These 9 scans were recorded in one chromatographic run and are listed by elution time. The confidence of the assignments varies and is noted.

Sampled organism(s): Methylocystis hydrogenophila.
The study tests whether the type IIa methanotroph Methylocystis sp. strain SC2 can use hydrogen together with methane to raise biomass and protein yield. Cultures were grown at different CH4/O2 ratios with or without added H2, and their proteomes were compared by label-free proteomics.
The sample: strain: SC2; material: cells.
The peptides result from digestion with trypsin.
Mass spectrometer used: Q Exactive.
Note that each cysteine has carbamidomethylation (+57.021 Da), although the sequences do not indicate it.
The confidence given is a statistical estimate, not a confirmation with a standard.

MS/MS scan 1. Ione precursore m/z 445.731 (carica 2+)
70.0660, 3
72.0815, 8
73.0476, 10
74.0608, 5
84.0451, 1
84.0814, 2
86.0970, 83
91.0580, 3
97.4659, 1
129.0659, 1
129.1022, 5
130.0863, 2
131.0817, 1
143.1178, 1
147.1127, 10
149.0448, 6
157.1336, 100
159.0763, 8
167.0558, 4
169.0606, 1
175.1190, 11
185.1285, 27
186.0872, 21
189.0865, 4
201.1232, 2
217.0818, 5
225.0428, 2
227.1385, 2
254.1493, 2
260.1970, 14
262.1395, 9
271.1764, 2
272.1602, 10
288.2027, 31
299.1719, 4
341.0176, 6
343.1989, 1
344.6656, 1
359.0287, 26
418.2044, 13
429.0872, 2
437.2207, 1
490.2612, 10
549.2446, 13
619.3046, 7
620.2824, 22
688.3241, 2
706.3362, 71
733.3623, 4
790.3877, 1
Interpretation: AISESDLR
Conf.: fairly confident
What each peak is:
84.0451,imm E-H2O
86.0970,imm L/I
157.1336,a2
175.1190,y1
185.1285,b2
189.0865,int(SE-CO)
201.1232,int(IS)
217.0818,int(SE)
254.1493,b3-H2O
271.1764,y2-NH3
272.1602,b3
288.2027,y2
344.6656,y6-H2O²⁺
437.2207,parent-NH3²⁺
490.2612,y4
619.3046,y5
688.3241,y6-H2O
706.3362,y6
Further peaks fit a co-eluting peptide: TGLAMGADR/2 at m/z 446.22, with b2 159.0763, b4 343.1989, y4 418.2044, y5 549.2446, y6 620.2824, y7 733.3623, y8 790.3877

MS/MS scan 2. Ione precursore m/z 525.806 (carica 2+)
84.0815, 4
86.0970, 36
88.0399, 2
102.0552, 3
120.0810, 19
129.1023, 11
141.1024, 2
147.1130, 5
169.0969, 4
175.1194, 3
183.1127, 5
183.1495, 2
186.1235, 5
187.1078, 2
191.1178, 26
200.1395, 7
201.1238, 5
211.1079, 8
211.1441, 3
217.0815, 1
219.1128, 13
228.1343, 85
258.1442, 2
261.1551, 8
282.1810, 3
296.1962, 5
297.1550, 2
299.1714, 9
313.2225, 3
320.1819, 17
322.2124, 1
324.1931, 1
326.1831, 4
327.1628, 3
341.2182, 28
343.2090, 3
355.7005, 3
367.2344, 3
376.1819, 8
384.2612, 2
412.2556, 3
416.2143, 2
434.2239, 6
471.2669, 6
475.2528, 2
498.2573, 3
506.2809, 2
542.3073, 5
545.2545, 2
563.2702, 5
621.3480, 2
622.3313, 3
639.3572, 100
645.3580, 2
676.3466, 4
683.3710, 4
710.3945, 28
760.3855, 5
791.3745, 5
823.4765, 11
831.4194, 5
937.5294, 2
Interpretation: no confident match
Several fragments fit a peptide of similar m/z: GKPLATDVDIEGTEK/3 at m/z 524.94, with y1 147.1130, b2 186.1235, y4 434.2239, y5 563.2702, y6 676.3466, b7 683.3710, y7 791.3745

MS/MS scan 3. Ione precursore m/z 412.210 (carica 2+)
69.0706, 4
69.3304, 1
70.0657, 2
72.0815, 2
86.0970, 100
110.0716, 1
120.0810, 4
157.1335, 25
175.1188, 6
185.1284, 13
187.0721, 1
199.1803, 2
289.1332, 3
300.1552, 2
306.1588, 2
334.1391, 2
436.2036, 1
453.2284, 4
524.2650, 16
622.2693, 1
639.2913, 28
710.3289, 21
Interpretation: LAMGFER
Conf.: tentative
What each peak is:
86.0970,imm L/I
120.0810,imm F
157.1335,a2
175.1188,y1
185.1284,b2
334.1391,int(GFE)
622.2693,y5-NH3
639.2913,y5
710.3289,y6

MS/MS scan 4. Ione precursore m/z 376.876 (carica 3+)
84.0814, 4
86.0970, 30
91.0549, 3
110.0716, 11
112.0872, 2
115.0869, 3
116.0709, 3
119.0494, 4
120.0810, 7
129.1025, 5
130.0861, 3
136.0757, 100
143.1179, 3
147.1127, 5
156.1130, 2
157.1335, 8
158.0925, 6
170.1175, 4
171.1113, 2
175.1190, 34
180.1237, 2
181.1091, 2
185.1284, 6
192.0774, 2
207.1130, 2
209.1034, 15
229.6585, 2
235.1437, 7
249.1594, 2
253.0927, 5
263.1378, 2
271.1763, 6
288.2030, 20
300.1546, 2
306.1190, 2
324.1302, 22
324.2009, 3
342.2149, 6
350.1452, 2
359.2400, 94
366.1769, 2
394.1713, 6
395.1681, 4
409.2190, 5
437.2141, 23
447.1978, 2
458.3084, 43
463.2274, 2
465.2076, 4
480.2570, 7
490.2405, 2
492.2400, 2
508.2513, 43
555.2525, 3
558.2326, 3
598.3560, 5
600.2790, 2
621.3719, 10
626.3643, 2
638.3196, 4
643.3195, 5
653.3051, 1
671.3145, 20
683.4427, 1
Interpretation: no confident match

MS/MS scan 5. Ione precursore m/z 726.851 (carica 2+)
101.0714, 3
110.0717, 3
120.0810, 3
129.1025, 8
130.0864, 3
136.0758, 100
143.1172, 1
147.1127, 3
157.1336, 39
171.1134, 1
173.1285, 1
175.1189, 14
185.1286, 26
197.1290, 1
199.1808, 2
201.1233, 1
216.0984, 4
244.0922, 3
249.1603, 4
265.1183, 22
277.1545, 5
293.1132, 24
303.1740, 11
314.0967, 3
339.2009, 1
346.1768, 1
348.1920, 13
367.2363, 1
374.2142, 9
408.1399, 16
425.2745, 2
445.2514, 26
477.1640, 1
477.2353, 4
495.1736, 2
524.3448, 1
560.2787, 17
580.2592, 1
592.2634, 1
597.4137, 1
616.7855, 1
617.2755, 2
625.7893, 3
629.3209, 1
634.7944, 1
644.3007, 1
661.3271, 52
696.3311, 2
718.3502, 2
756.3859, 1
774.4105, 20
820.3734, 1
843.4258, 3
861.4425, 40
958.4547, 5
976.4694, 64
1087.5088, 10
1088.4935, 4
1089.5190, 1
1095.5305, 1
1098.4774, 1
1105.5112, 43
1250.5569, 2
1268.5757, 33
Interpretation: not identified

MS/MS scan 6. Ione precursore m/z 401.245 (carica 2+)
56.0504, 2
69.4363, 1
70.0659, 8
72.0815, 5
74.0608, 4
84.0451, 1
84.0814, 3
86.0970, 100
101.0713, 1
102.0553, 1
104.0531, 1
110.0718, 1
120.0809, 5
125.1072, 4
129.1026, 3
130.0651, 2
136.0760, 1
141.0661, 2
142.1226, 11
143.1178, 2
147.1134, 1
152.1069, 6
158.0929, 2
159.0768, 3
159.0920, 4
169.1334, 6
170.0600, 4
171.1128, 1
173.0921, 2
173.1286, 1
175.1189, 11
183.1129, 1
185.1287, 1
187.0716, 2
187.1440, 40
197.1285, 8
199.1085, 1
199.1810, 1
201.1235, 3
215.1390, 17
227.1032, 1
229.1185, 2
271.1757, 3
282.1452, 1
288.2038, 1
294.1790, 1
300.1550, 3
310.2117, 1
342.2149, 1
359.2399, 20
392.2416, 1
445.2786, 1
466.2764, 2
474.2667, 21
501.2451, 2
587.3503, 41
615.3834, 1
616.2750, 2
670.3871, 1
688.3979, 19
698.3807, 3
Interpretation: LTLDALR
Conf.: fairly confident
Protein match: ABC transporter ATP-binding protein/permease (EHO51_00015, A0A3G8M9E7)
What each peak is:
74.0608,imm T
86.0970,imm L/I
158.0929,y1-NH3
159.0768,int(DA-CO)
175.1189,y1
185.1287,int(AL)
187.0716,int(DA)
187.1440,a2
197.1285,b2-H2O
201.1235,int(LD-CO)
215.1390,b2
229.1185,int(LD)
271.1757,y2-NH3
288.2038,y2
294.1790,y5²⁺
300.1550,int(LDA)
310.2117,b3-H2O
342.2149,y3-NH3
359.2399,y3
392.2416,parent-H2O²⁺
474.2667,y4
587.3503,y5
670.3871,y6-H2O
688.3979,y6

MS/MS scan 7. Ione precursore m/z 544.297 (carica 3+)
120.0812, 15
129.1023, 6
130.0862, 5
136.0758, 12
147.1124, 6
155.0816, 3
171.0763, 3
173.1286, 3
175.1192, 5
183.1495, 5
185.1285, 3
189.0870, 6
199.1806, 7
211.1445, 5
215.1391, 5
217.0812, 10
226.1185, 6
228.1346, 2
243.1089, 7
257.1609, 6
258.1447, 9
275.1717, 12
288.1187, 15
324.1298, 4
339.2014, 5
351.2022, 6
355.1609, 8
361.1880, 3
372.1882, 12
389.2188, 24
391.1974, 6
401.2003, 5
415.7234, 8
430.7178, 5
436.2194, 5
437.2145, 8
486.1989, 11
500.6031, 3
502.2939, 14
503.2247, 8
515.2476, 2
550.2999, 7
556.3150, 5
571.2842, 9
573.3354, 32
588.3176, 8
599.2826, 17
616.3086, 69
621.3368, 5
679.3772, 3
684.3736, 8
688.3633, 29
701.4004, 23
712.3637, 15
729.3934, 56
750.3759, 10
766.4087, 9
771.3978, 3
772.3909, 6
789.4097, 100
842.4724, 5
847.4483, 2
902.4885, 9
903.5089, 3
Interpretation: unassigned

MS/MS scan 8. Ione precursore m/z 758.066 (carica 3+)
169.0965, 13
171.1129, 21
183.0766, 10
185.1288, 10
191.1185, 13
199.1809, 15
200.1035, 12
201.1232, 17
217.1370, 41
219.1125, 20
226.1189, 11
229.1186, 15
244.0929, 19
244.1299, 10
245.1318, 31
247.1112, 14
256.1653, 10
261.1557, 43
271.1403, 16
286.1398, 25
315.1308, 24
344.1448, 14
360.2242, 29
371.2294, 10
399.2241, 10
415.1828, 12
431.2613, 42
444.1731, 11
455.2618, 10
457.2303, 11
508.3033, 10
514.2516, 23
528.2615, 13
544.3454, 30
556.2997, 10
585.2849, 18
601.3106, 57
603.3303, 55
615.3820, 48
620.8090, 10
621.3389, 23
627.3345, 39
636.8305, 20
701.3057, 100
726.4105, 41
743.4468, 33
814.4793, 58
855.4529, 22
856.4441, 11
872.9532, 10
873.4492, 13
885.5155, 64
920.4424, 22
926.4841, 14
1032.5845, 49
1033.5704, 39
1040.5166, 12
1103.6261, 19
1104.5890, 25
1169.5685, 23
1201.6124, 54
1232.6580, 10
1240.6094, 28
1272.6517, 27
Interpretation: no reliable match

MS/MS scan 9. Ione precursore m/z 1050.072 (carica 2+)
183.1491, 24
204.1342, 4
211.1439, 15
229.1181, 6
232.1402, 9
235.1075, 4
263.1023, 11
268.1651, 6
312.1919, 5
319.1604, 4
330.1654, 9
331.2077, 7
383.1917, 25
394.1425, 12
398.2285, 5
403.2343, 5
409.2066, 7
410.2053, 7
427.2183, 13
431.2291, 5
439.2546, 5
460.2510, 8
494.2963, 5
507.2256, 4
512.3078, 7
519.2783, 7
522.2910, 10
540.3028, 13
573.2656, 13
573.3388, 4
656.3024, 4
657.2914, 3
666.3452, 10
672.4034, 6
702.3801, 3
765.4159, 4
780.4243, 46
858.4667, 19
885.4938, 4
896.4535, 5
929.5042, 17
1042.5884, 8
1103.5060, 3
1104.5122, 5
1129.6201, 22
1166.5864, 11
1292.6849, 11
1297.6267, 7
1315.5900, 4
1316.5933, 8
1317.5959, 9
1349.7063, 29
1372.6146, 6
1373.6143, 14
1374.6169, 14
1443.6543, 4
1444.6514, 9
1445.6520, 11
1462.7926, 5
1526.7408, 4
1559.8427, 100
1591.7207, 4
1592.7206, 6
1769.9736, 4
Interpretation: no reliable match